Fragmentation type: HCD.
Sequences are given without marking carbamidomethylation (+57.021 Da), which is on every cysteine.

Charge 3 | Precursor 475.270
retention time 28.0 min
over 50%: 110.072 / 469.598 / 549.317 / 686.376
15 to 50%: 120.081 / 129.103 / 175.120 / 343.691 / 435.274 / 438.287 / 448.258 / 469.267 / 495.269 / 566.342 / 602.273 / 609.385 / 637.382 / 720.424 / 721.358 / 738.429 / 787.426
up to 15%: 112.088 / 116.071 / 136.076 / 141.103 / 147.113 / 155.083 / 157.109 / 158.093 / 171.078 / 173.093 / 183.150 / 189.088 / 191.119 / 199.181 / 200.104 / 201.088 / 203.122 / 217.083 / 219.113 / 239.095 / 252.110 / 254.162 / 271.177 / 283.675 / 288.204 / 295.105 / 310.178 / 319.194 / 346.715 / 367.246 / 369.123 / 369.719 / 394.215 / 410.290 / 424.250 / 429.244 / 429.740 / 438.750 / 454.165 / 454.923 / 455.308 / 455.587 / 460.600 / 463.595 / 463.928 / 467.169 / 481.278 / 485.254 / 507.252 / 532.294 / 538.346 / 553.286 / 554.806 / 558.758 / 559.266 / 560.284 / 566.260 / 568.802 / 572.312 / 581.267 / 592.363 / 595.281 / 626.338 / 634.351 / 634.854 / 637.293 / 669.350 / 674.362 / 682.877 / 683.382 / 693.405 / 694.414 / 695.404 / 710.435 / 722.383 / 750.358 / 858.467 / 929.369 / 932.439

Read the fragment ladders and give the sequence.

Precursor m/z 475.270 at 3+ works out to 1422.788 Da neutral mass.

Stepping through the y ions from the C-terminus, beginning from water plus a proton (19.018):
y1 175.120: +156.102 = R
y2 288.204: +113.084 = L/I
y3 435.274: +147.070 = F
y4 549.317: +114.043 = N
y5 686.376: +137.059 = H
y6 787.426: +101.050 = T
y7 858.467: +71.041 = A
What is left from the last y ion to MH+: 565.33 = a gap, left open

Reading from the N-terminal end, the b series starts at a proton (1.007):
b2 254.162: +253.155 = a mass that would fit P + R
b3 367.246: +113.084 = L/I
b4 438.287: +71.041 = A
b5 566.342: +128.055 = Q
b6 637.382: +71.040 = A
b7 738.429: +101.047 = T

That gives <253.155>LAQATHNFLR; these steps do not settle the rest. L stands for leucine or isoleucine, which have the same mass.

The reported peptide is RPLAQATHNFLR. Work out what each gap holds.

RP accounts for the 253.155 gap (calc. 253.154).
Peptide mass: 1422.784 Da (calculated).

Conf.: very strong, 99%
Interpreted peaks: 175.120 = y1+ | 288.204 = y2+ | 435.274 = y3+ | 549.317 = y4+ | 686.376 = y5+ | 343.691 = y5++ | 787.426 = y6+ | 394.215 = y6++ | 858.467 = y7+ | 429.740 = y7++ | 634.351 = y11++ | 254.162 = b2+ | 367.246 = b3+ | 438.287 = b4+ | 566.342 = b5+ | 283.675 = b5++ | 637.382 = b6+ | 319.194 = b6++ | 738.429 = b7+ | 369.719 = b7++ | 495.269 = b9++ | 568.802 = b10++ | 157.109 = y1-H2O+ | 158.093 = y1-NH3+ | 271.177 = y2-NH3+ | 532.294 = y4-NH3+ | 669.350 = y5-NH3+ | 485.254 = y8-NH3++ | 720.424 = b7-H2O+ | 429.244 = b8-H2O++ | 560.284 = b10-NH3++ | 410.290 = a4+ | 538.346 = a5+ | 609.385 = a6+ | 710.435 = a7+ | 469.267 = p-H2O+++ | 469.598 = p-NH3+++ | 155.083 = int AT-H2O | 173.093 = int AT | 200.104 = int AQ | 252.110 = int HN | 481.278 = int PLAQA | 110.072 = imm. H | 112.088 = imm. R-NH3 | 120.081 = imm. F | 634.854 = y11++ isotope